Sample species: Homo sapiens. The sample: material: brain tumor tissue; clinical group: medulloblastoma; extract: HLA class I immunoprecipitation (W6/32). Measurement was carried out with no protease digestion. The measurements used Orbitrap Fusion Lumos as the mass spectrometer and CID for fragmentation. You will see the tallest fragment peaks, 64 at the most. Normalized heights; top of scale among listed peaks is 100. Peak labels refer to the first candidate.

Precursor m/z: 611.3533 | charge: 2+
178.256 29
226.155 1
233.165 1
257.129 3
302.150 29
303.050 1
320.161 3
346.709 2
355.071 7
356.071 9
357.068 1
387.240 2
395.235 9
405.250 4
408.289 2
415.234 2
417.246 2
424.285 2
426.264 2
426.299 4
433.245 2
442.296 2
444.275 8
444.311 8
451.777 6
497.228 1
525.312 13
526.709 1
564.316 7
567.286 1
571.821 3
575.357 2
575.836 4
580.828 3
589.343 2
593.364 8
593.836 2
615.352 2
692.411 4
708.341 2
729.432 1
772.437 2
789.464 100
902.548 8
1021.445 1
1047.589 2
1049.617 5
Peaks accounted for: y3 (417.246), y4 (564.316), y5 (692.411), y5++ (346.709), y6 (789.464), y6++ (395.235), y7 (902.548), y7++ (451.777), y8 (1049.617), y8++ (525.312), y9++ (575.836), b3 (320.161), b4 (433.245), b9 (1047.589), y6-NH3 (772.437), b3-H2O (302.150), b4-H2O (415.234), a4 (405.250), PK internal (226.155), PKFLE internal (615.352)
ID: ATFLPKFLER [firm]
Mods: none
Chemical formula: C59H92N14O14
Error: +0.2 ppm
Intensity explained: 66%
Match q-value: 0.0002
Species: Homo sapiens
Precursor neutral mass: 1220.692 Da
Order taken from the database: L8-E9